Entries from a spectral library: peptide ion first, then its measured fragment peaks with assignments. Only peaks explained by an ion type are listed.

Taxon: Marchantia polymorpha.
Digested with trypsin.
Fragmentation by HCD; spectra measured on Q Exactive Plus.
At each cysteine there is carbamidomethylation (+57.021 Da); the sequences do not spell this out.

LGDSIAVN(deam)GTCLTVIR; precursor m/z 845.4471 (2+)
143.118 [0.028] (a2) | 171.113 [0.054] (b2) | 173.128 [0.039] (SI-CO internal) | 175.119 [0.104] (y1) | 185.128 [0.035] (IA internal) | 201.123 [0.059] (SI internal)
254.149 [0.046] (SIA-H2O internal) | 260.087 [0.047] (GDS internal) | 272.158 [0.078] (SIA internal) | 286.140 [0.120] (b3) | 288.203 [0.046] (y2) | 345.177 [0.056] (a4)
355.161 [0.192] (b4-H2O) | 371.231 [0.034] (SIAV internal) | 373.171 [0.198] (b4) | 387.271 [0.030] (y3) | 458.260 [0.148] (a5) | 468.245 [0.086] (b5-H2O)
486.254 [0.071] (b5) | 488.319 [0.039] (y4) | 529.297 [0.052] (a6) | 539.280 [0.062] (b6-H2O) | 557.291 [0.078] (b6) | 567.301 [0.036] (y10^2)
656.355 [0.029] (b7) | 761.428 [0.031] (y6) | 836.437 [0.047] (precursor-H2O^2) | 862.483 [0.068] (y7) | 919.501 [0.250] (y8) | 1016.518 [0.034] (y9-H2O)
1017.513 [0.041] (y9-H2O M+1) | 1034.529 [1.000] (y9) | 1133.596 [0.559] (y10) | 1186.629 [0.035] (y11-H2O) | 1204.635 [0.673] (y11) | 1317.729 [0.060] (y12)
Confidence in the match: confident, 99%

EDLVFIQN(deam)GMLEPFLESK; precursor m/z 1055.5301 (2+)
101.071 [0.082] (Q immonium) | 120.080 [0.129] (F immonium) | 147.111 [0.094] (y1) | 213.158 [0.106] (LV internal) | 229.116 [0.128] (DL internal) | 234.143 [0.207] (y2)
242.148 [0.084] (IQ internal) | 245.075 [0.352] (b2) | 247.141 [0.152] (VF internal) | 328.185 [0.108] (DLV internal) | 330.166 [0.075] (a3) | 340.146 [0.178] (b3-H2O)
345.174 [0.139] (y3-H2O) | 358.158 [0.902] (b3) | 363.183 [0.079] (y3) | 429.228 [0.120] (a4) | 439.214 [0.188] (b4-H2O) | 457.227 [0.436] (b4)
475.253 [0.092] (DLVF internal) | 476.267 [0.122] (y4) | 487.253 [0.103] (LEPF internal) | 576.295 [0.119] (a5) | 586.281 [0.148] (b5-H2O) | 604.292 [0.332] (b5)
688.328 [0.108] (y12-H2O^2) | 697.322 [0.153] (y12^2) | 720.386 [1.000] (y6) | 831.418 [0.089] (y7-H2O) | 849.424 [0.182] (y7) | 962.501 [0.117] (y8)
1093.543 [0.108] (y9) | 1150.565 [0.213] (y10) | 1265.599 [0.584] (y11) | 1375.637 [0.163] (y12-H2O) | 1376.630 [0.451] (y12-NH3) | 1393.654 [0.290] (y12)
1506.724 [0.275] (y13) | 1653.822 [0.231] (y14)
Confidence in the match: probable, 90%

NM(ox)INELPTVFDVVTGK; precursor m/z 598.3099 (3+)
102.055 [0.263] (E immonium) | 120.081 [1.000] (F immonium) | 129.102 [0.223] (y1-H2O) | 147.112 [0.287] (y1) | 204.133 [0.170] (y2) | 262.085 [0.589] (b2)
305.180 [0.539] (y3) | 357.175 [0.347] (INE internal) | 362.167 [0.244] (VFD internal) | 375.167 [0.325] (b3) | 404.249 [0.216] (y4) | 489.210 [0.233] (b4)
503.320 [0.307] (y5) | 531.793 [0.282] (y10^2) | 601.230 [0.146] (b5-NH3) | 618.250 [0.811] (b5) | 618.346 [0.274] (y6) | 703.343 [0.190] (a6)
714.313 [0.172] (b6-NH3) | 731.335 [0.345] (b6) | 765.409 [0.847] (y7) | 864.479 [0.346] (y8) | 965.521 [0.389] (y9) | 1044.575 [0.254] (y10-H2O)
1062.572 [0.423] (y10)
Confidence in the match: confident, 99%